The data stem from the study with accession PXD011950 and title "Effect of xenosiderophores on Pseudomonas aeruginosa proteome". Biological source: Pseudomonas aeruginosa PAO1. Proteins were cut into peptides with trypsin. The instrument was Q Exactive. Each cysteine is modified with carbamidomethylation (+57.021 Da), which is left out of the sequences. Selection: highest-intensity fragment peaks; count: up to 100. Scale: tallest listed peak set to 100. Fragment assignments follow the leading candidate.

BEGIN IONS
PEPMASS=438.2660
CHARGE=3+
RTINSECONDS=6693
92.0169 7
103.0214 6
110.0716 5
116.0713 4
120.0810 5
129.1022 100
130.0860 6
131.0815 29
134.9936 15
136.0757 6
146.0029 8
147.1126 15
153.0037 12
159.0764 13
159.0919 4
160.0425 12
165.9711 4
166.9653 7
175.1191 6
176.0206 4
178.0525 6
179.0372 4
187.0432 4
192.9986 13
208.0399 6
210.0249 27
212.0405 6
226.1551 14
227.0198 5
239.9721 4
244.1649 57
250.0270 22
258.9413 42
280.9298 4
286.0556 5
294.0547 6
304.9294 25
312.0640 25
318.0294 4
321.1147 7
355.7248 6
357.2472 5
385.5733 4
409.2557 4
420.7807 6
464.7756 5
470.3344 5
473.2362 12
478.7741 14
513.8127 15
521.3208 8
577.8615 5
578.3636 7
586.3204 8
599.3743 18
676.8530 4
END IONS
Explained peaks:
y1-H2O	129.1022
y1-NH3	130.0860
a2	131.0815
y1	147.1126
b2	159.0764
y2-H2O	226.1551
y2	244.1649
y6-NH3(2+)	355.7248
y3	357.2472
y10(3+)	385.5733
y11(3+)	409.2557
y7(2+)	420.7807
y4	470.3344
b5	473.2362
b9(2+)	478.7741
y9(2+)	513.8127
y10(2+)	577.8615
y10(2+)+i	578.3636
b6	586.3204
y5	599.3743
Peptide call: SAKGELKEILPK (99%)
Modifications: none
Calculated mass: 1311.7762 Da
Precursor mass error: -0.0 ppm
Matched intensity: 51%
Bond coverage: 10 of 11
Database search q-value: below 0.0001
From protein: NAD-specific glutamate dehydrogenase (gdhB, Q9HZE0)
Taxon: Pseudomonas aeruginosa
Stretches of unproven order: G4-E5